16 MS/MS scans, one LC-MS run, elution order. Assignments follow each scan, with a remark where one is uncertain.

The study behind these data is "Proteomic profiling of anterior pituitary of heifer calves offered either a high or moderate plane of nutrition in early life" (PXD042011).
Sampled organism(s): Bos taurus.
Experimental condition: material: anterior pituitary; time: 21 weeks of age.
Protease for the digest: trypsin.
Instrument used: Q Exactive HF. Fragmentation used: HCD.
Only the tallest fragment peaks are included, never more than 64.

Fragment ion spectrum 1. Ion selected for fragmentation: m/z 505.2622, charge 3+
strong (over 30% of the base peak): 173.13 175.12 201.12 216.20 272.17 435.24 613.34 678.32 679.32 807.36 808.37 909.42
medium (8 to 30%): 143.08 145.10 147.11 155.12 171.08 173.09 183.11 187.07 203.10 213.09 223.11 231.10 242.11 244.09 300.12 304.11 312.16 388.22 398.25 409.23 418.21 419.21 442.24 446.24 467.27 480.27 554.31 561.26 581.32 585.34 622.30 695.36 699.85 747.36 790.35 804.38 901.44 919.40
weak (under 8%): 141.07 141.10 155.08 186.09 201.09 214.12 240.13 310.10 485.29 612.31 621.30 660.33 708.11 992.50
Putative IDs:
1. RAVASQPGSVDAAER - firm
Cleavages seen: 9 of 14; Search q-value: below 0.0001; Precursor neutral mass: 1512.765 Da
Fragment ions: 175.12 = y1; 446.24 = y4; 561.26 = y5; 660.33 = y6; 747.36 = y7; 804.38 = y8; 901.44 = y9; 398.25 = b4; 485.29 = b5; 613.34 = b6; 467.27 = b5-H2O; 419.21 = b9-NH3(2+)

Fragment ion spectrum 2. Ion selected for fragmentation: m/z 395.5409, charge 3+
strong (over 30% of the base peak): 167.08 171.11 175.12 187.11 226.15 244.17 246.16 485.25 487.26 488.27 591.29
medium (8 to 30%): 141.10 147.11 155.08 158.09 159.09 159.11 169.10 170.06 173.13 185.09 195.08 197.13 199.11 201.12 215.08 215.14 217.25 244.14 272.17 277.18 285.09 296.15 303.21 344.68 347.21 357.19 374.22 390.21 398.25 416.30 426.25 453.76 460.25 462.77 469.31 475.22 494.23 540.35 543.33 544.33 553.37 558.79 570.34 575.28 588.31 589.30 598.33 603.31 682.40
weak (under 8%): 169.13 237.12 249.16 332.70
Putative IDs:
1. EMELEHIRK - good
Cleavages seen: 7 of 8; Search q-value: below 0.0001; Precursor neutral mass: 1183.601 Da
Fragment ions: 147.11 = y1; 303.21 = y2; 416.30 = y3; 553.37 = y4; 277.18 = y4(2+); 682.40 = y5; 398.25 = y6(2+); 462.77 = y7(2+); 332.70 = y5-H2O(2+); 453.76 = y7-H2O(2+)

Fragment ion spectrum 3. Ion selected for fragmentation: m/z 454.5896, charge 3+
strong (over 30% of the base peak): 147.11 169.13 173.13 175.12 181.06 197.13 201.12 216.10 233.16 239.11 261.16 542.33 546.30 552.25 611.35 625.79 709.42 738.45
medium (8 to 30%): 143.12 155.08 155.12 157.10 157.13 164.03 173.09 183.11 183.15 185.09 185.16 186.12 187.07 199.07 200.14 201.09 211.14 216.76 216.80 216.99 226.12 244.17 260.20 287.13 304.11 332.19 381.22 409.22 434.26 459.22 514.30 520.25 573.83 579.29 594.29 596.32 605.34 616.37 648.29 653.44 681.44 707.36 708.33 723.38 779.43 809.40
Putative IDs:
1. SQAVTHPVPLANK - firm
Cleavages seen: 7 of 12; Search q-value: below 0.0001; Precursor neutral mass: 1360.747 Da
Fragment ions: 147.11 = y1; 261.16 = y2; 332.19 = y3; 542.33 = y5; 738.45 = y7; 573.83 = y11(2+); 216.10 = b2; 287.13 = b3; 199.07 = b2-NH3; 409.22 = int AVTH

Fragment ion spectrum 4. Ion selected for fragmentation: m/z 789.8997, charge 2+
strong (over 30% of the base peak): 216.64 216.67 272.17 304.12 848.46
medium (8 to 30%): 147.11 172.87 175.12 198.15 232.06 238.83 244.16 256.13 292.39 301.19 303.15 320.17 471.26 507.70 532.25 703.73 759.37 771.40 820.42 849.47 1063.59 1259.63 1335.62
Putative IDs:
1. YRPDVQPYSTAGPK - good
Cleavages seen: 6 of 13; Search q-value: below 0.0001; Precursor neutral mass: 1577.785 Da
Fragment ions: 147.11 = y1; 244.16 = y2; 301.19 = y3; 820.42 = y8; 1259.63 = y12; 320.17 = b2; 532.25 = b4; 759.37 = b6; 303.15 = b2-NH3

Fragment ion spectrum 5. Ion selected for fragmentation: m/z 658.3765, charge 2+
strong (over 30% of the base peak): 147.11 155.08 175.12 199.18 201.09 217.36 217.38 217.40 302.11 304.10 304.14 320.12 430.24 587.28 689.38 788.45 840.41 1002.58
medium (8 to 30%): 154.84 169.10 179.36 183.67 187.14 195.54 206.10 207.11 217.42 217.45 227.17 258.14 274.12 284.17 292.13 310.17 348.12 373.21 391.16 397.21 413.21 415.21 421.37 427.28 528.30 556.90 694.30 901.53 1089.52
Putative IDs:
1. AEITLVSTKPEK - firm
Cleavages seen: 7 of 11; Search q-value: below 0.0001; Precursor neutral mass: 1314.738 Da
Fragment ions: 147.11 = y1; 373.21 = y3; 689.38 = y6; 788.45 = y7; 901.53 = y8; 1002.58 = y9; 201.09 = b2; 415.21 = b4; 528.30 = b5; 258.14 = y2-H2O; 397.21 = b4-H2O

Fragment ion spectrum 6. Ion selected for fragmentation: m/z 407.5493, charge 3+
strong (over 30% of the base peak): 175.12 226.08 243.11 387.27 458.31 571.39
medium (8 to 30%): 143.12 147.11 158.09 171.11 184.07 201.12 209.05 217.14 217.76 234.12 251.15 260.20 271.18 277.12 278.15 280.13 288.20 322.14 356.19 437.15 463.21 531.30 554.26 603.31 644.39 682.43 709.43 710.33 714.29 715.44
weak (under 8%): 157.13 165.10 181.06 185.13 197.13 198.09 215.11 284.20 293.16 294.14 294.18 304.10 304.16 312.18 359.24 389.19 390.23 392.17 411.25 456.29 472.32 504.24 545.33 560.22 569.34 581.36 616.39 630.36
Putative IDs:
1. FRVAGINAC(cam)GR - good
Cleavages seen: 5 of 10; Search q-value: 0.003; Precursor neutral mass: 1219.626 Da
Fragment ions: 175.12 = y1; 392.17 = y3; 463.21 = y4; 531.30 = b5; 644.39 = b6; 158.09 = y1-NH3; 215.11 = y2-NH3; 560.22 = y5-NH3; 616.39 = a6
Probable co-eluting peptide: NQLAVLR, 2+, precursor 407.25. Ions: 243.11 = b2; 288.20 = y2; 356.19 = b3; 387.27 = y3; 458.31 = y4; 571.39 = y5

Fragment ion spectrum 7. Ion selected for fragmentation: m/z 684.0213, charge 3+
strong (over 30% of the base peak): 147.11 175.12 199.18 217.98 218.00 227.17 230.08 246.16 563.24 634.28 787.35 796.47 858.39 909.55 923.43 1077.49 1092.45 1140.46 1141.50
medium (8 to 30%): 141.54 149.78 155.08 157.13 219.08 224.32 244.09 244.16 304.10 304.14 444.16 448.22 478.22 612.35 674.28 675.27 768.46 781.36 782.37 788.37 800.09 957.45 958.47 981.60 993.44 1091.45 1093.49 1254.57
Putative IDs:
1. VREVQALLAM(ox)DTDETSKK - good
Cleavages seen: 5 of 17; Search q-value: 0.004; Precursor neutral mass: 2049.042 Da
Fragment ions: 147.11 = y1; 923.43 = y8; 1141.50 = y10; 612.35 = b5; 796.47 = b7; 909.55 = b8
Probable co-eluting peptide: GDRSEELAVNDDLADSDAR, 3+, precursor 683.31. Ions: 175.12 = y1; 246.16 = y2; 563.24 = y5; 634.28 = y6; 674.28 = b6; 787.35 = b7; 858.39 = b8; 1091.45 = y10

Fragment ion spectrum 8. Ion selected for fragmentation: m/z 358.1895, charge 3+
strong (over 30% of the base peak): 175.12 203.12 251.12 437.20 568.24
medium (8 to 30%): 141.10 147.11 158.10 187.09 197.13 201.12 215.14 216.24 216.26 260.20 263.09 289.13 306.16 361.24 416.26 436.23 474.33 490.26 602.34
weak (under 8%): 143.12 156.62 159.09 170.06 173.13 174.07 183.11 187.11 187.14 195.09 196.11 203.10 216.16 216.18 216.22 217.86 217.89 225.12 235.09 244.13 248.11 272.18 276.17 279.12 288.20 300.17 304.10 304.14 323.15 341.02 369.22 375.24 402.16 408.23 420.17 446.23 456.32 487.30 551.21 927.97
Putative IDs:
1. HGAGLFDVTR - good
Cleavages seen: 7 of 9; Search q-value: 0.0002; Precursor neutral mass: 1071.547 Da
Fragment ions: 175.12 = y1; 276.17 = y2; 375.24 = y3; 490.26 = y4; 195.09 = b2; 323.15 = b4; 436.23 = b5; 248.11 = b3-H2O; 408.23 = a5

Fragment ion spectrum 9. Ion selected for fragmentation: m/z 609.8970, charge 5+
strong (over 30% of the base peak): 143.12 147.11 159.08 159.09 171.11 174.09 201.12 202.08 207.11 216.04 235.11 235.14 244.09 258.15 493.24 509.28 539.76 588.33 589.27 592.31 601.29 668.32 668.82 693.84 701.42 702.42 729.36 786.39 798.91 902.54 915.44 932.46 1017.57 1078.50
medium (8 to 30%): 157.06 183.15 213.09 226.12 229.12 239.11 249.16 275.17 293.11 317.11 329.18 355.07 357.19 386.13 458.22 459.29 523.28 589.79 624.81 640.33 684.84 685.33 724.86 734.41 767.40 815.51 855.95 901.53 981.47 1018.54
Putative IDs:
1. AYGSYEELAKDPDVEVAYIGTQHPQHK - tentative
Precursor neutral mass: 3044.449 Da
Fragment ions: 147.11 = y1; 509.28 = y4; 932.46 = y8; 523.28 = y9(2+); 640.33 = y11(2+); 235.11 = b2; 915.44 = y8-NH3; 458.22 = y8-NH3(2+); 207.11 = a2
Probable co-eluting peptide: NSDSILEAIQK, 2+, precursor 609.32. Ions: 202.08 = b2; 275.17 = y2; 317.11 = b3; 459.29 = y4; 588.33 = y5; 701.42 = y6

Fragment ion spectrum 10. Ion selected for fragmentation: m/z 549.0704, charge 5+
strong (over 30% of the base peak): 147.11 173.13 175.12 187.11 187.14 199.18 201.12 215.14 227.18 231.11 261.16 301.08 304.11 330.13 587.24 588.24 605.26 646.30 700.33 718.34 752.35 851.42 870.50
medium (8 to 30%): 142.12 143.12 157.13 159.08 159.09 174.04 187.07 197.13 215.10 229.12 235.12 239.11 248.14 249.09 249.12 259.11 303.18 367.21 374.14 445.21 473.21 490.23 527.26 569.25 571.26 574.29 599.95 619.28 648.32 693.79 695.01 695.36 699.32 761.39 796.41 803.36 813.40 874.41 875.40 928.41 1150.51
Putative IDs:
1. QFDVDILISGHTHKFEAFEHENK - good
Cleavages seen: 10 of 22; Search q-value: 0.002; Precursor neutral mass: 2740.316 Da
Fragment ions: 147.11 = y1; 261.16 = y2; 527.26 = y4; 803.36 = y6; 874.41 = y7; 1150.51 = y9; 599.95 = y15(3+); 490.23 = b4; 605.26 = b5; 718.34 = b6; 796.41 = b14(2+); 259.11 = b2-NH3; 374.14 = b3-NH3; 473.21 = b4-NH3; 587.24 = b5-H2O; 588.24 = b5-NH3; 700.33 = b6-H2O; 813.40 = b7-H2O; 248.14 = a2; 330.13 = int DVD; 367.21 = int THK

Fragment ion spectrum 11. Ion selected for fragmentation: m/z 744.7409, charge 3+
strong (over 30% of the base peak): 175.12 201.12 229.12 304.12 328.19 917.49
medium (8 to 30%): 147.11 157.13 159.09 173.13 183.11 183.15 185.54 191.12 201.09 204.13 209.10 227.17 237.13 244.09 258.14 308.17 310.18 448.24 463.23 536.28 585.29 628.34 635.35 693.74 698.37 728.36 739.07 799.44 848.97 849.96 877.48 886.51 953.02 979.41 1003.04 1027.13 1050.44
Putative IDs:
1. EVVAHVLEQERELLQGVGAR - good
Cleavages seen: 7 of 19; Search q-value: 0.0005; Precursor neutral mass: 2231.201 Da
Fragment ions: 175.12 = y1; 799.44 = y14(2+); 848.97 = y15(2+); 917.49 = y16(2+); 953.02 = y17(2+); 229.12 = b2; 328.19 = b3; 536.28 = b5; 635.35 = b6; 877.48 = b8; 310.18 = b3-H2O; 201.12 = a2; 739.07 = p-NH3(3+); 209.10 = int AH; 227.17 = int LL; 237.13 = int HV; 308.17 = int VAH

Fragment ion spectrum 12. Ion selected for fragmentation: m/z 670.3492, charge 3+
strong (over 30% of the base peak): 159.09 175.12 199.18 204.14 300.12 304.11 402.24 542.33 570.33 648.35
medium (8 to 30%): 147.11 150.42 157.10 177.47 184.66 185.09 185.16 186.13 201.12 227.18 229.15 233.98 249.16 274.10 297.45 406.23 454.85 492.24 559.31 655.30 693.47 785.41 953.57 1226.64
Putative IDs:
1. LLPSDWAAEQLHLETTGK - good
Cleavages seen: 7 of 17; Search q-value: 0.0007; Precursor neutral mass: 2008.026 Da
Fragment ions: 147.11 = y1; 204.14 = y2; 406.23 = y4; 648.35 = y6; 785.41 = y7; 1226.64 = y11; 227.18 = b2; 186.13 = y2-H2O; 199.18 = a2; 300.12 = int PSD; 159.09 = imm. W

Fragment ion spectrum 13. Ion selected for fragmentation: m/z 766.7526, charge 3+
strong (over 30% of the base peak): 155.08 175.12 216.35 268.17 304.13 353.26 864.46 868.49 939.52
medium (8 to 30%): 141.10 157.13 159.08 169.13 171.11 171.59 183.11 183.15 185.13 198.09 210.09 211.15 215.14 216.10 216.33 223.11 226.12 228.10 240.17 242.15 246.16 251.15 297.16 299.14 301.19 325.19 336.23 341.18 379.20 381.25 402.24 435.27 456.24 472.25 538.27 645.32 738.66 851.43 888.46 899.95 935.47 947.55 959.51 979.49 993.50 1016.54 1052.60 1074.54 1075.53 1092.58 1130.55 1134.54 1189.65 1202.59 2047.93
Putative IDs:
1. GPLIQAEDTALHLAPVSIPEAR - good
Cleavages seen: 10 of 21; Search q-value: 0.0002; Precursor neutral mass: 2297.236 Da
Fragment ions: 175.12 = y1; 246.16 = y2; 472.25 = y4; 868.49 = y8; 939.52 = y9; 1052.60 = y10; 1189.65 = y11; 959.51 = y18(2+); 155.08 = b2; 268.17 = b3; 381.25 = b4; 851.43 = y16-NH3(2+); 240.17 = a3; 353.26 = a4; 435.27 = int ALHL

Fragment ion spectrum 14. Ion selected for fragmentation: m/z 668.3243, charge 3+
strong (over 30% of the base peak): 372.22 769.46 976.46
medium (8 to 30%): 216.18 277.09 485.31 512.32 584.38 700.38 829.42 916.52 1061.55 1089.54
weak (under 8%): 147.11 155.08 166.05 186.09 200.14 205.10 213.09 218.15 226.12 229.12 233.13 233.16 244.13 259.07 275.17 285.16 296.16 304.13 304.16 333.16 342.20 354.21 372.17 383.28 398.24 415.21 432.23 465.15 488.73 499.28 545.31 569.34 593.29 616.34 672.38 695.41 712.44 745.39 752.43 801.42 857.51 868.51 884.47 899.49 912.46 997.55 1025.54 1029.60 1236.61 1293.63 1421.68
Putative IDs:
1. MDIVHLMETSTEALQER - good
Cleavages seen: 5 of 16; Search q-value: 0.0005; Precursor neutral mass: 2001.951 Da
Fragment ions: 304.16 = y2; 432.23 = y3; 545.31 = y4; 616.34 = y5; 745.39 = y6; 829.42 = y7-NH3; 415.21 = y7-NH3(2+)

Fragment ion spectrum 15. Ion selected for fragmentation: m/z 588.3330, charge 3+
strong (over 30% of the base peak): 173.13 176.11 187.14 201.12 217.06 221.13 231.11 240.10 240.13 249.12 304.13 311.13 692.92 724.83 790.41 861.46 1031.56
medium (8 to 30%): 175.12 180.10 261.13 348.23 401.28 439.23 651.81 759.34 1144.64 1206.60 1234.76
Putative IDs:
1. FTLGTVLGLATLHTYR - good
Cleavages seen: 7 of 15; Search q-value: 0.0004; Precursor neutral mass: 1761.977 Da
Fragment ions: 175.12 = y1; 439.23 = y3; 790.41 = y6; 861.46 = y7; 1031.56 = y9; 1144.64 = y10; 249.12 = b2; 231.11 = b2-H2O; 221.13 = a2

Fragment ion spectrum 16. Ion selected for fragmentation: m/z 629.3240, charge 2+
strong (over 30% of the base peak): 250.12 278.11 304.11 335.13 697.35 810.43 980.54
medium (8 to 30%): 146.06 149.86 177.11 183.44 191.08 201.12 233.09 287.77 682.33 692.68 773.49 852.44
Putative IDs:
1. NYGLLSC(cam)FRK - good
Cleavages seen: 4 of 9; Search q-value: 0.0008; Precursor neutral mass: 1256.633 Da
Fragment ions: 697.35 = y5; 810.43 = y6; 980.54 = y8; 278.11 = b2; 335.13 = b3; 250.12 = a2; 201.12 = int LS